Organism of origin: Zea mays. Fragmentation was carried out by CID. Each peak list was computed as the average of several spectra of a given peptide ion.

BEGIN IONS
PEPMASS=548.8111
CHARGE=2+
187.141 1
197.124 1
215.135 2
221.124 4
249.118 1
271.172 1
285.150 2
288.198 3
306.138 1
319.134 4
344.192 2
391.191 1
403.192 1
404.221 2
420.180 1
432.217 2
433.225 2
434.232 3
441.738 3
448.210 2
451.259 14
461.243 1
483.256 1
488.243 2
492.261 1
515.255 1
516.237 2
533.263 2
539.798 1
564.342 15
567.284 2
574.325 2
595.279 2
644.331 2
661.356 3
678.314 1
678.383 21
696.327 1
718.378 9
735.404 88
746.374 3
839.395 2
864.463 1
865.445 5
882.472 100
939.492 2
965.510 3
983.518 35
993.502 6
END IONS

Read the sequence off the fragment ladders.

The precursor appears at m/z 548.8111 with charge 2+; its neutral mass is 1095.608 Da.

y ladder as read from the C-terminus, with water plus a proton (19.018) as the base:
y2 288.198: +269.180 = tentatively L/I + R, order unknown
y3 451.259: +163.061 = Y
y4 564.342: +113.083 = L/I
y5 678.383: +114.041 = N
y6 735.404: +57.021 = G
y7 882.472: +147.068 = F
y8 983.518: +101.046 = T
From: last y ion; to: whole peptide (MH+); difference: 113.10 = L/I

Reading the b ions from the N-terminus, with a proton (1.007) as the start:
b2 215.135: +214.128 = tentatively L/I + T, order unknown
b ion 533.263: +318.128 = an unread stretch

Reading, N- to C-terminus: LTFGNLY<269.180> (unresolved stretches are given as masses). L = Leu or Ile.

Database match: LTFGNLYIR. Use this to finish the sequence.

The gap of 269.180 is IR, calculated 269.185.
Peptide mass: 1095.608 Da (calculated).

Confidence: 0.99
Annotated peaks:
- 882.472: y7
- 735.404: y6
- 983.518: y8
- 678.383: y5
- 564.342: y4
- 451.259: y3
- 718.378: y6-NH3
- 865.445: y7-NH3
- 319.134: internal FGN
- 221.124: internal TF-CO
- 965.510: y8-H2O
- 434.232: y3-NH3
- 661.356: y5-NH3
- 288.198: y2
- 441.738: y7++
- 433.225: y7-NH3++
- 432.217: internal FGNL
- 215.135: b2
- 344.192: b3-H2O
- 533.263: b5
- 516.237: b5-NH3
- 285.150: internal GNL
- 448.210: internal GNLY
- 187.141: a2
- 306.138: internal TFG
- 249.118: internal TF
- 492.261: y8++
- 271.172: y2-NH3
- 420.180: internal TFGN
- 391.191: internal NLY
- 539.798: precursor-H2O++
- 483.256: y8-H2O++
- 197.124: b2-H2O
- 515.255: b5-H2O